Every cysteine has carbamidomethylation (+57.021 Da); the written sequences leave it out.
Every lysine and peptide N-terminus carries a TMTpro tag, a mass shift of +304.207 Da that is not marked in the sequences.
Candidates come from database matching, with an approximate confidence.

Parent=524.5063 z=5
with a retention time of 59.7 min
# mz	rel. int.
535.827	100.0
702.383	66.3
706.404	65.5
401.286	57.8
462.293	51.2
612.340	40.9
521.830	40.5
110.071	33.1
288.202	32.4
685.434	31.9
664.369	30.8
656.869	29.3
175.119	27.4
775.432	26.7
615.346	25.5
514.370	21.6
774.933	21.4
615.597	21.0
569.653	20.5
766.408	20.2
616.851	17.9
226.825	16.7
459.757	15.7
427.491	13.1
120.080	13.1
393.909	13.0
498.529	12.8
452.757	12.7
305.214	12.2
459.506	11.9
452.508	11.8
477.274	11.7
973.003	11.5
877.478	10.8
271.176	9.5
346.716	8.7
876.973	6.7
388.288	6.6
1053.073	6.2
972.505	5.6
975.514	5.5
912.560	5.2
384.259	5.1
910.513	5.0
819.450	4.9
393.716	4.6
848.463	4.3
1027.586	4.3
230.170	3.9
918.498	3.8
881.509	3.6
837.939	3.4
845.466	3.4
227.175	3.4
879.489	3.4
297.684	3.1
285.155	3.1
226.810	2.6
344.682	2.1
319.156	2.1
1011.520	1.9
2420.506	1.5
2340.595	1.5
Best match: EKGFHVERDQVGNILIR [confident]
Elemental formula: C104[13C]14H194N30[15N]4O32
Calculated monoisotopic mass: 2617.4949 Da
Precursor error: +0.1 ppm
Bonds covered: 14 of 16
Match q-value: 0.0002
Precursor neutral mass: 2617.495 Da
Explained peaks: 535.827 is b4++; 702.383 is b13+++; 706.404 is y12++; 401.286 is y3+; 462.293 is b3++; 612.340 is b10+++; 110.071 is imm H; 288.202 is y2+; 685.434 is y6+; 664.369 is b12+++; 656.869 is y11++; 175.119 is y1+; 775.432 is y13++ isotope; 514.370 is y4+; 774.933 is y13++; 569.653 is b9+++; 120.080 is imm F; 305.214 is tag ion; 877.478 is y15++ isotope; 271.176 is y2-NH3+; 876.973 is y15++; 1053.073 is b13++; 912.560 is y8+; 384.259 is y3-NH3+; 848.463 is y14++; 1027.586 is y9+; 845.466 is b9-NH3++; 227.175 is int. IL; 285.155 is int. QVG

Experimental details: Protease for the digest: trypsin. MS used: Orbitrap Fusion Lumos.